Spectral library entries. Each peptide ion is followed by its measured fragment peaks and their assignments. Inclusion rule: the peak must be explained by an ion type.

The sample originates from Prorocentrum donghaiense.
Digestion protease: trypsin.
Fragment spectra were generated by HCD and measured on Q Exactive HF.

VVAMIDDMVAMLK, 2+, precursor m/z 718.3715
104.053[14] "imm(M)"|129.102[3] "y1-H2O"|130.086[3] "y1-NH3"|147.113[9] "y1"|171.114[4] "int VA"
171.149[100] "a2"|175.090[11] "int AM-CO"|199.144[87] "b2"|203.085[14] "int AM"|231.117[3] "int MV"
260.197[10] "y2"|270.181[50] "b3"|302.152[5] "int VAM"|362.103[4] "int DDM"|391.238[12] "y3"
462.273[17] "y4"|561.348[4] "y5"|692.387[4] "y6"|807.404[9] "y7"|922.438[24] "y8"
1035.524[20] "y9"|1166.558[12] "y10"|1237.597[18] "y11"
Certainty: almost certain

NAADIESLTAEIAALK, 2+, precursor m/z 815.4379
102.055[4] "imm(E)"|129.102[11] "y1-H2O"|130.086[3] "y1-NH3"|147.112[15] "y1"|158.092[62] "a2"
169.059[5] "b2-NH3"|186.087[100] "b2"|187.071[3] "int AD"|201.123[12] "int SL"|239.114[5] "b3-H2O"
240.097[19] "b3-NH3"|243.132[12] "int IE"|257.123[36] "b3"|258.108[15] "int AAD"|260.197[12] "y2"
300.153[3] "int ADI"|331.231[13] "y3"|355.123[15] "b4-NH3"|372.149[63] "b4"|385.207[4] "int AEIA"
402.271[21] "y4"|457.241[4] "a5"|485.230[7] "b5"|515.355[13] "y5"|644.398[6] "y6"
715.432[11] "y7"|929.565[6] "y9"|1016.590[26] "y10"|1145.641[36] "y11"|1258.726[11] "y12"
1373.744[10] "y13"
Certainty: almost certain

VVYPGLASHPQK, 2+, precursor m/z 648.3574
110.071[1] "imm(H)"|127.087[2] "int PG-CO"|129.103[7] "y1-H2O"|130.086[4] "y1-NH3"|136.075[100] "imm(Y)"
147.112[8] "y1"|155.081[15] "int PG"|171.149[77] "a2"|199.144[89] "b2"|226.118[11] "int PQ"
233.128[8] "int YP-CO"|235.120[2] "int HP"|261.123[7] "int YP"|268.165[9] "int PGL"|275.173[4] "y2"
318.144[4] "int YPG"|339.202[5] "int PGLA"|354.214[2] "y3-H2O"|362.209[4] "b3"|372.224[35] "y3"
426.236[1] "int PGLAS"|467.758[18] "y9++"|491.273[4] "y4-H2O"|509.283[7] "y4"|549.292[2] "y10++"
563.293[28] "int PGLASH"|596.312[8] "y5"|667.350[16] "y6"|780.432[7] "y7"|837.455[27] "y8"
916.504[4] "y9-H2O"|934.508[71] "y9"|1097.567[13] "y10"
Certainty: almost certain